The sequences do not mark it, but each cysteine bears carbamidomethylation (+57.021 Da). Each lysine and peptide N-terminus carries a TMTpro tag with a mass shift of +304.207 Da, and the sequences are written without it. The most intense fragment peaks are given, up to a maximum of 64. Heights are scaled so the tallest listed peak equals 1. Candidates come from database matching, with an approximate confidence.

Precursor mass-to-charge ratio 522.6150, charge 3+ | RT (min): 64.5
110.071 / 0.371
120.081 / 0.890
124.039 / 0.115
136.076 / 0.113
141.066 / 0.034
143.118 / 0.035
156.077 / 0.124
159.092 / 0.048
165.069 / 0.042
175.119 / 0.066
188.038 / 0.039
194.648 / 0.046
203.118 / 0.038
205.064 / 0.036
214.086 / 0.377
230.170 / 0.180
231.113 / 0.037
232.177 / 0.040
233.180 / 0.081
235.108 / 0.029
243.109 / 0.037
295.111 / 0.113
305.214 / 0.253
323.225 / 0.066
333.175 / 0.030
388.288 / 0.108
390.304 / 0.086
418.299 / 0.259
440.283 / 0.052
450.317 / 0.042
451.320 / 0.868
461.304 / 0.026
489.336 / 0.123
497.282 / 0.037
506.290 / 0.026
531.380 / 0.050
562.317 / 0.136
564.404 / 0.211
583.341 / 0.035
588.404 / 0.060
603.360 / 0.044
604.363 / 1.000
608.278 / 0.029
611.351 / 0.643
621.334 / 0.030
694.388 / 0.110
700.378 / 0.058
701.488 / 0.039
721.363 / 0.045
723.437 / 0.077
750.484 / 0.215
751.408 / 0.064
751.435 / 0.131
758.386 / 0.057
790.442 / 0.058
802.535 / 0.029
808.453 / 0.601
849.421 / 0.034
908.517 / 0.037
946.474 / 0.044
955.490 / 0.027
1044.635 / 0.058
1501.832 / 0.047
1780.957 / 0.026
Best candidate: IADFGM(ox)CK
Assignment confidence: tentative, 50%
Could also be: LADFGM(ox)CK [tentative, 50%]
Mass alone cannot separate the I and L versions.
Peak assignments (best match): 451.320 y1, 611.351 y2, 758.386 y3, 418.299 b1, 489.336 b2, 604.363 b3, 751.435 b4, 808.453 b5, 955.490 b6, 694.388 y3-CH4SO, 751.408 y4-CH4SO, 790.442 b5-H2O, 390.304 a1, 723.437 a4, 205.064 int(GM(ox)), 120.081 immonium F, 305.214 tag ion

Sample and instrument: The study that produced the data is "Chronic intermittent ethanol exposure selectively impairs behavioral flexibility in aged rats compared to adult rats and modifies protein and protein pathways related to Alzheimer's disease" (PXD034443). The sample originates from Rattus norvegicus. Experimental condition: material: hippocampus; time: young adult (8 weeks old at start); tmt mix: ethanol gavage and water gavage rats; fraction: 12. Enzyme: trypsin. Analysis was carried out on Q Exactive HF.